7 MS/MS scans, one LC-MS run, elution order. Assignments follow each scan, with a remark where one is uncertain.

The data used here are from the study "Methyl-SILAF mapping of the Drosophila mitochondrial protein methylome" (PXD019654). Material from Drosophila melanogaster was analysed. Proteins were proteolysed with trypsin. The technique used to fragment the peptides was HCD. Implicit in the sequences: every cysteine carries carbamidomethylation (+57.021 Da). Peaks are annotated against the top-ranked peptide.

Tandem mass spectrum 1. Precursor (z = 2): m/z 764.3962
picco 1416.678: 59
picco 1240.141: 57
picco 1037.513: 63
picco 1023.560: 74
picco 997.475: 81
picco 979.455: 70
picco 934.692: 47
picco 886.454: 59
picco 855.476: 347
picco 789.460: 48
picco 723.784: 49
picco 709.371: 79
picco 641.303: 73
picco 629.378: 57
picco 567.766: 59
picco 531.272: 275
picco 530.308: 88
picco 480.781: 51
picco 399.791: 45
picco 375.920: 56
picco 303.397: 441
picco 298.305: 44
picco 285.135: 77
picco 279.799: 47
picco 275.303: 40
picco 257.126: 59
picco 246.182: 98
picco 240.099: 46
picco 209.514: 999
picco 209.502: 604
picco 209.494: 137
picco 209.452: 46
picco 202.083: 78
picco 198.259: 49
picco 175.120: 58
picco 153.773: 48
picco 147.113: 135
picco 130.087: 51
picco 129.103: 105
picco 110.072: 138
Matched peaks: {"imm(H)": 110.072, "y1-H2O": 129.103, "y1-NH3": 130.087, "y1": 147.113, "b2": 202.083, "y2": 246.182, "y4": 530.308, "b10^2": 567.766, "y5": 629.378, "b11^2": 641.303, "int(PEVHFV)": 709.371, "y7": 855.476, "b9-H2O": 979.455, "b9": 997.475}
Assignment: SNNNNKPEVHFVK isolated at M+1
Est. probability: 99%
Not ruled out: nothing close
Modified residues: none; Molecular formula: C66H103N21O21; Calculated mass: 1525.7637 Da; Matched intensity: 29%; Residues the ladder does not order: S1-N2, N3-K6, P7-E8

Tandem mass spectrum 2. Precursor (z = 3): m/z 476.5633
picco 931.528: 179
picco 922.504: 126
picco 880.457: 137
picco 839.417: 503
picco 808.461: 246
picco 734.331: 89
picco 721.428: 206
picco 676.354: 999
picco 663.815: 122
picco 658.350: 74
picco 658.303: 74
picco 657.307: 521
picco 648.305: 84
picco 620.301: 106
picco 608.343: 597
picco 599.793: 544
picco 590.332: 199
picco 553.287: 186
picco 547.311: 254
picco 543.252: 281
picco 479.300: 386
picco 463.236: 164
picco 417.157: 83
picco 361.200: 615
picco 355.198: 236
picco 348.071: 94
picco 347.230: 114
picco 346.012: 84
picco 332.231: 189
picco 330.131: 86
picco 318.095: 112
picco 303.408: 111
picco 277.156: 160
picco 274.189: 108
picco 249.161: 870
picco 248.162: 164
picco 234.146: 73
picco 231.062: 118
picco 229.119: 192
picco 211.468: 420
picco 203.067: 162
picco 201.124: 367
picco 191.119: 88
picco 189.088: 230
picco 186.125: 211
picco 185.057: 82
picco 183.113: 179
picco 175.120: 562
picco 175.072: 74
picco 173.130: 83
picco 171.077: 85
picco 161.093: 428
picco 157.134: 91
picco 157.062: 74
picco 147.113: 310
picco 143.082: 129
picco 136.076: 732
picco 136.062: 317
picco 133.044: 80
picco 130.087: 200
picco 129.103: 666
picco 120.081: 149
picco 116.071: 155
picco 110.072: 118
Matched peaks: {"imm(F)": 120.081, "y1-H2O": 129.103, "y1-NH3": 130.087, "y1": 147.113, "a2": 161.093, "b2-H2O": 171.077, "b2": 189.088, "int(SDD)": 318.095, "y3": 332.231, "y4": 479.300, "y5-H2O": 590.332, "y5": 608.343, "y11^2": 620.301, "y12^2": 663.815, "y6": 721.428, "y7": 808.461, "y8": 922.504}
Assignment: TSDDSNSIEFGKK
Est. probability: 99%
Not ruled out: nothing close
Modified residues: none; Molecular formula: C59H94N16O25; Calculated mass: 1426.6576 Da; Matched intensity: 28%; Termini: one end was not made by the enzyme; Residues the ladder does not order: D3-S5, G11-K12

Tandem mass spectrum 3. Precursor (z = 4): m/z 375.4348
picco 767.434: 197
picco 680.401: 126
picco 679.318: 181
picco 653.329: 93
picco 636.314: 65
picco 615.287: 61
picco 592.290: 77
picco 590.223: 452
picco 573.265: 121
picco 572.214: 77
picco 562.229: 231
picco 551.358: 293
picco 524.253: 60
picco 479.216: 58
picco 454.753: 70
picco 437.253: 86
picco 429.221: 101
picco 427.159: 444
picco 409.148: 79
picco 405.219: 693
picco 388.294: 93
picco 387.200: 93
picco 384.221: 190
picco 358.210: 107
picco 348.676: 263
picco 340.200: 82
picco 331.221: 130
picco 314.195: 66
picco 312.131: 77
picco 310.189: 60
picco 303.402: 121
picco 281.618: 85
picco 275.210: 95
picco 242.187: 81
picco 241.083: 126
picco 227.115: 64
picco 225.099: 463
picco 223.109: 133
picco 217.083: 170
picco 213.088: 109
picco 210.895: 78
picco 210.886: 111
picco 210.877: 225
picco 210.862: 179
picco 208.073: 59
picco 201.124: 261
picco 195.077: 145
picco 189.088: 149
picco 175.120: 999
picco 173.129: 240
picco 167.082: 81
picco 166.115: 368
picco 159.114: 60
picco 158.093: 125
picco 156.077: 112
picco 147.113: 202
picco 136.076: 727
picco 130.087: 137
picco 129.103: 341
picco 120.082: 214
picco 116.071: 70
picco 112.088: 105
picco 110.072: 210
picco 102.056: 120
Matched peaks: {"imm(H)": 110.072, "imm(R-NH3)": 112.088, "imm(Y)": 136.076, "y1-NH3": 158.093, "y2^2": 166.115, "int(LS-CO)": 173.129, "y1": 175.120, "int(LS)": 201.124, "b2": 225.099, "b3": 312.131, "y2-NH3": 314.195, "y2": 331.221, "y5^2": 348.676, "y6^2": 405.219, "b4-H2O": 409.148, "b4": 427.159, "y3-NH3": 429.221, "y7^2": 454.753, "int(LSYD)": 479.216, "a5": 562.229, "b5-H2O": 572.214, "b5": 590.223, "y4-NH3": 592.290, "y5-NH3": 679.318}
Assignment: SHSDYVLSYDRR isolated at M+1
Est. probability: 99%
Not ruled out: nothing close
Modified residues: none; Molecular formula: C64H96N20O22; Calculated mass: 1496.7008 Da; Matched intensity: 57%; Residues the ladder does not order: S1-H2, S8-D10

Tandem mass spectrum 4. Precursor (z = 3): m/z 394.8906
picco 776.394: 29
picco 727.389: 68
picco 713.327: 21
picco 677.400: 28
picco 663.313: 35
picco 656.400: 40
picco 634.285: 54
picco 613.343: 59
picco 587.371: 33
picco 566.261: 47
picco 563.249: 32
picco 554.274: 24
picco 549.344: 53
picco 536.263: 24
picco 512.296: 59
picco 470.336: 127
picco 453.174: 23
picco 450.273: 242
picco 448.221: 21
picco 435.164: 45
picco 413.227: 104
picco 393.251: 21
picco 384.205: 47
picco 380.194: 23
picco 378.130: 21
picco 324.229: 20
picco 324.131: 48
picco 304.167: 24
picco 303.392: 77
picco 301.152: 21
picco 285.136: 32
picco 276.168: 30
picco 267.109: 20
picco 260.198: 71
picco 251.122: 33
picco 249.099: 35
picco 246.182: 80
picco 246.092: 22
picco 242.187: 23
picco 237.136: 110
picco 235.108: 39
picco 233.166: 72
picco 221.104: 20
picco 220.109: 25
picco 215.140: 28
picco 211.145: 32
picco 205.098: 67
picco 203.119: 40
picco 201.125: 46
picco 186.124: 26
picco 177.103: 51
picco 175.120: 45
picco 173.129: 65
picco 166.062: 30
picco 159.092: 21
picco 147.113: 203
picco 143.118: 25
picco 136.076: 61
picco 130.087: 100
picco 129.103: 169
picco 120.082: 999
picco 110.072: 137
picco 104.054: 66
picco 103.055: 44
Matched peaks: {"imm(H)": 110.072, "imm(F)": 120.082, "y1-H2O": 129.103, "y1-NH3": 130.087, "y1": 147.113, "int(PL)": 211.145, "a2": 233.166, "y2-H2O": 242.187, "int(EH-H2O)": 249.099, "y2": 260.198, "int(EH)": 267.109, "int(HAD)": 324.131, "int(PLL)": 324.229, "int(LEH)": 380.194, "int(EHAD)": 453.174, "y4": 470.336, "y6": 656.400, "b6": 713.327}
Assignment: FLEHADPLLK
Est. probability: 75%
Not ruled out: none of these - 25%

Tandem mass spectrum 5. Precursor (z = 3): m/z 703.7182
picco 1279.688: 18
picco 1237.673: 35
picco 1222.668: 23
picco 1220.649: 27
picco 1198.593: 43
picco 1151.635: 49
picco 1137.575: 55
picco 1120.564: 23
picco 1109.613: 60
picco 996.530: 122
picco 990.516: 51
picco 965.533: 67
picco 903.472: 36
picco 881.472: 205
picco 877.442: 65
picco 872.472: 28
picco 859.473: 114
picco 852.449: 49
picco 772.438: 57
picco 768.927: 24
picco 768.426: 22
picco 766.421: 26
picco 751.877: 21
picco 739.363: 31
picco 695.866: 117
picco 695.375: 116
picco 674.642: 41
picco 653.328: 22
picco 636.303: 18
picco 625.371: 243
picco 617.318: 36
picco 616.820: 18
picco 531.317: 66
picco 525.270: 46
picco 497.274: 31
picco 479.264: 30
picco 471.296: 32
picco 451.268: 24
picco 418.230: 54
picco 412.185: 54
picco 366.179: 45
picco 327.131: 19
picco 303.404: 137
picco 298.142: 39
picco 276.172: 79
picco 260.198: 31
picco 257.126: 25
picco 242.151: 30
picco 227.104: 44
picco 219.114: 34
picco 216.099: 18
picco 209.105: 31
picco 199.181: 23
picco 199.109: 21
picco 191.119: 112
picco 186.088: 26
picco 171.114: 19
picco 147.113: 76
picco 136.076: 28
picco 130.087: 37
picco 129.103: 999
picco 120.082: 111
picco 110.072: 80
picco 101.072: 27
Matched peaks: {"imm(Q)": 101.072, "imm(H)": 110.072, "imm(F)": 120.082, "y1-H2O": 129.103, "y1-NH3": 130.087, "y1": 147.113, "a2": 191.119, "b2": 219.114, "y2": 260.198, "int(PEA)": 298.142, "int(PGPN)": 366.179, "int(PEAN)": 412.185, "y4": 471.296, "int(PGPNI)": 479.264, "int(PEANL)": 525.270, "y6": 625.371, "int(PEANLQ)": 653.328, "y14^2": 768.426, "y14^2 M+1": 768.927, "y7": 772.438, "y8": 859.473, "y16-H2O^2": 872.472, "y16^2": 881.472, "y9": 996.530, "y10": 1109.613, "y11-NH3": 1220.649, "y11": 1237.673}
Assignment: AFKPEANLQLHSFPGPNIK isolated at M+1
Est. probability: 99%
Not ruled out: nothing close
Modified residues: none; Molecular formula: C98H150N26O26; Calculated mass: 2107.1215 Da; Matched intensity: 63%; Residues the ladder does not order: A1-F2, P4-E5, A6-L8, P14-G15, P16-N17

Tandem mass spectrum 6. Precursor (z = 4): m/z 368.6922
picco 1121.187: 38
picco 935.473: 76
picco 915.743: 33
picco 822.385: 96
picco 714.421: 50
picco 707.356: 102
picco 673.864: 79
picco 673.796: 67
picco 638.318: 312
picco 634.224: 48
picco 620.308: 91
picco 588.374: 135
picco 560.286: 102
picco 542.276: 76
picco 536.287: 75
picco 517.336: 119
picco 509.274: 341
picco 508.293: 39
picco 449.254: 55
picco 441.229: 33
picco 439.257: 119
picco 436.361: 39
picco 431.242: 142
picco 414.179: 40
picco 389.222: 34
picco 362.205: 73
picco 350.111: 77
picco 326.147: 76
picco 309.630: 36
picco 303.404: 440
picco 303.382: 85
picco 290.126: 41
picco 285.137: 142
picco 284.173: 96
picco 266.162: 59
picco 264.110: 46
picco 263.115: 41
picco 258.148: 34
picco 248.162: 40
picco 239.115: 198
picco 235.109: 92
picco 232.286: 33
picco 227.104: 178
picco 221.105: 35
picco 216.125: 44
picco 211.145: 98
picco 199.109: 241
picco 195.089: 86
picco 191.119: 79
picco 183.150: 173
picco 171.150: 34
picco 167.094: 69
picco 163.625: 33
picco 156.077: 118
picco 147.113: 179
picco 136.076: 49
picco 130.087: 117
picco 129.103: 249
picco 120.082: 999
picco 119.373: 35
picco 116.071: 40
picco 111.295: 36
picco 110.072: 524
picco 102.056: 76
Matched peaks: {"imm(E)": 102.056, "imm(H)": 110.072, "imm(F)": 120.082, "y1-H2O": 129.103, "y1-NH3": 130.087, "y1": 147.113, "y3^2": 216.125, "y2-H2O": 266.162, "y2": 284.173, "b3": 326.147, "int(EFH)": 414.179, "y3": 431.242, "int(PLLD)": 439.257, "int(THPL)": 449.254, "a5": 508.293, "b5": 536.287, "y4-H2O": 542.276, "y4": 560.286, "y5": 707.356, "y6": 822.385, "y7": 935.473}
Assignment: STHPLLDFEFHK isolated at M+1
Est. probability: 99%
Not ruled out: nothing close
Modified residues: none; Molecular formula: C69H99N17O19; Calculated mass: 1469.7303 Da; Matched intensity: 45%; Residues the ladder does not order: S1-H3, P4-L5

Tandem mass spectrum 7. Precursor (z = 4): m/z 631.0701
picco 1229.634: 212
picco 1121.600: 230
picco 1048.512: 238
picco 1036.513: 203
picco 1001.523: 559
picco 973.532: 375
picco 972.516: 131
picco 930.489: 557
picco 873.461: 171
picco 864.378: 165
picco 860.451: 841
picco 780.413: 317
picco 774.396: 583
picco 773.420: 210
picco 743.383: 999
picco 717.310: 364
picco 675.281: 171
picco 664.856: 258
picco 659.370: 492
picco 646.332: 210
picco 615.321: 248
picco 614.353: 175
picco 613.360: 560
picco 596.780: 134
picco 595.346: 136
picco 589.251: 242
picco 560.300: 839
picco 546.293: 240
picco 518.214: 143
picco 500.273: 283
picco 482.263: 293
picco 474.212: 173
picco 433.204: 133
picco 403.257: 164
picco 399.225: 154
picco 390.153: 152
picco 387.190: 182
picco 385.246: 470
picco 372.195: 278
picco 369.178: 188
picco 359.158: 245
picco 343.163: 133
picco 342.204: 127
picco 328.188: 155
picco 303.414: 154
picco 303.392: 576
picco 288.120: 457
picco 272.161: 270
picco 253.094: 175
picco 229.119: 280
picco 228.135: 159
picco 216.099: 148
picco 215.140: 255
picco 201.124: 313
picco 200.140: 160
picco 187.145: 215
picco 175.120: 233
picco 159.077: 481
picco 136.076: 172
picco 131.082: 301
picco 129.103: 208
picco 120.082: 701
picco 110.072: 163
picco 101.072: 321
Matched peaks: {"imm(Q)": 101.072, "imm(H)": 110.072, "imm(F)": 120.082, "y1-H2O": 129.103, "int(AGV)": 228.135, "b2": 253.094, "int(LVD)": 328.188, "int(AGVD)": 343.163, "b6^2": 359.158, "b3": 390.153, "int(VDIA)": 399.225, "b8-H2O^2": 474.212, "b4": 518.214, "y4": 560.300, "b5": 589.251, "b10^2": 596.780, "y11^2": 615.321, "y5": 659.370, "y12^2": 664.856, "b6": 717.310, "y6": 774.396, "b7": 864.378, "y7": 873.461, "y8": 930.489, "y9": 1001.523, "y11": 1229.634}
Assignment: DHHQAQFTNLVDIAGVDVPCRK isolated at M+1
Est. probability: 99%
Not ruled out: nothing close
Modified residues: only the fixed ones; Molecular formula: C108H170N34O34S; Calculated mass: 2519.2339 Da; Matched intensity: 41%; Residues the ladder does not order: D1-H2, T8-L10, D12-I13, P19-K22